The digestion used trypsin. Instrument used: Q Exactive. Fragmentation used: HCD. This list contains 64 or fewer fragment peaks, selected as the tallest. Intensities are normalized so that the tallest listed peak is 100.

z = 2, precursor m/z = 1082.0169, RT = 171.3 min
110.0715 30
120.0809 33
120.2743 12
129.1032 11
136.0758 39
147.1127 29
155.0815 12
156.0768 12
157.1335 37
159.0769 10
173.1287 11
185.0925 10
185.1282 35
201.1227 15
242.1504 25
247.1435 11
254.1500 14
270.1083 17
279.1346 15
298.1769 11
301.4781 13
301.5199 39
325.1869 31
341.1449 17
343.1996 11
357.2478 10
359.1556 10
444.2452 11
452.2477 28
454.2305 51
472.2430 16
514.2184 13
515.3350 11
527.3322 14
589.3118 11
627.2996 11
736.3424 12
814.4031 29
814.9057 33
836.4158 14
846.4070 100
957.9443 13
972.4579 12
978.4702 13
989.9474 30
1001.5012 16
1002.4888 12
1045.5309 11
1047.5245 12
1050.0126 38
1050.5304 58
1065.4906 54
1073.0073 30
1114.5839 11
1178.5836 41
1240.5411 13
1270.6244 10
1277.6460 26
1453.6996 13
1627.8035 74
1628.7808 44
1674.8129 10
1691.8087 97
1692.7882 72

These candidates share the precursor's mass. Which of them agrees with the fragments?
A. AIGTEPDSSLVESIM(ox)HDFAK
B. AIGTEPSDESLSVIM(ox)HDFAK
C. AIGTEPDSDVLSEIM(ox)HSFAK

Answer: C, AIGTEPDSDVLSEIM(ox)HSFAK. Match counts for b and y ions: 8 for A, 8 for B and 15 for C.

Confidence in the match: 99%
Fragment ions: y15^2 = 846.41, y15 = 1691.81, y15-64 = 1627.80, y9 = 1065.49, b5-18 = 454.23, y10 = 1178.58, precursor-64^2 = 1050.01, a2 = 157.13, b2 = 185.13, y15-64^2 isotope = 814.91, immonium F = 120.08, b4-18 = 325.19, y18^2 = 989.95, immonium H = 110.07, precursor-18^2 = 1073.01, y15-64^2 = 814.40, y1 = 147.11, y4 = 452.25, y11 = 1277.65, b3 = 242.15, b5 = 472.24, y9-64 = 1001.50, y2-17 = 201.12, y8 = 978.47, y6 = 736.34, internal PDSDVL = 627.30, y10-64 = 1114.58, b4 = 343.20, a5 = 444.25, y5 = 589.31, y1-18 = 129.10, internal GT = 159.08